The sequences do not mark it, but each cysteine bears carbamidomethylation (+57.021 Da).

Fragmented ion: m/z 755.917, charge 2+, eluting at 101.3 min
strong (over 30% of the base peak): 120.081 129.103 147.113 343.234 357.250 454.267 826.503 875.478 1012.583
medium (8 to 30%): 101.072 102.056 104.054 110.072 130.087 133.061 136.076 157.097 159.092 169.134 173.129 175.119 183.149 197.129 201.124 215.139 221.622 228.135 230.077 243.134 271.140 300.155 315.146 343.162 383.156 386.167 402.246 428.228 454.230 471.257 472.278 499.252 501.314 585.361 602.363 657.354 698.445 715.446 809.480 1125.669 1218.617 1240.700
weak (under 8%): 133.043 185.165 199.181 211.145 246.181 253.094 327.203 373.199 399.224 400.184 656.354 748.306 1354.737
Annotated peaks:
| m/z | ion |
|---|---|
| 101.072 | Q immonium |
| 102.056 | E immonium |
| 129.103 | a2 |
| 130.087 | y1-NH3 |
| 147.113 | y1 |
| 157.097 | b2 |
| 159.092 | W immonium |
| 169.134 | int(PV-CO) |
| 197.129 | int(PV) |
| 215.139 | int(LE-CO) |
| 230.077 | int(ND) |
| 243.134 | int(LE) |
| 246.181 | y2 |
| 271.140 | b3 |
| 315.146 | int(WQ) |
| 343.162 | int(NDL) |
| 343.234 | y3 |
| 386.167 | b4 |
| 428.228 | int(LWQ) |
| 454.267 | y4-H2O |
| 471.257 | a5 |
| 472.278 | y4 |
| 499.252 | b5 |
| 585.361 | y5 |
| 698.445 | y6 |
| 809.480 | y7-NH3 |
| 826.503 | y7 |
| 1012.583 | y8 |
| 1125.669 | y9 |
| 1240.700 | y10 |
| 1354.737 | y11 |
Ranked matches:
1) GVNDLWQILEPVK, probability 0.99
Modified residues: none
Formula: C70H111N17O20
Theoretical neutral mass: 1509.8191 Da
Cleavages seen: 11 of 12
Protein match: Flap endonuclease GEN homolog 1 (GEN1, Q17RS7)
Measured neutral mass: 1509.819 Da
Order taken from the database: G1-V2

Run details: In terms of species, the sample is from Homo sapiens. Recorded for this sample: material: bladder tissue; method: LC-MS/MS, Q Exactive HF. Peptides were generated by digestion with trypsin. Tandem mass spectra were obtained by HCD.